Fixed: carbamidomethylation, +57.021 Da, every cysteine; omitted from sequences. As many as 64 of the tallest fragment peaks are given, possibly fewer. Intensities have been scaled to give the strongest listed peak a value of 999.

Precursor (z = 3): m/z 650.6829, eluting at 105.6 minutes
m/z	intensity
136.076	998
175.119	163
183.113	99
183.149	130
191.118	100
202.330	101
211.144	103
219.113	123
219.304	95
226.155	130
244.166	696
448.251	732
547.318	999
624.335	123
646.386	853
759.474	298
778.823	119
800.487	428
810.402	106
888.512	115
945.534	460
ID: FAYPLEGNLGEIVVATTR - high
Mods: none
Formula: C89H140N22O27
Calculated monoisotopic mass: 1949.0258 Da
Bonds covered: 8 of 17
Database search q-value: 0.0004
Annotation:
Y immonium	136.076
y1	175.119
PL-CO internal	183.149
a2	191.118
PL internal	211.144
b2	219.113
y4	448.251
y5	547.318
PLEGNL internal	624.335
y6	646.386
y7	759.474
y8	888.512
y9	945.534

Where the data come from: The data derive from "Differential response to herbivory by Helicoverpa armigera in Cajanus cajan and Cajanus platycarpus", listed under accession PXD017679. Material from Cajanus cajan was analysed. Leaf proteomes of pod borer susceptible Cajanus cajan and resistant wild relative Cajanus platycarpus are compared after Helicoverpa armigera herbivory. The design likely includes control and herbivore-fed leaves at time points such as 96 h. Sample conditions: material: leaf. Proteolytic enzyme: trypsin. Spectra from Q Exactive HF.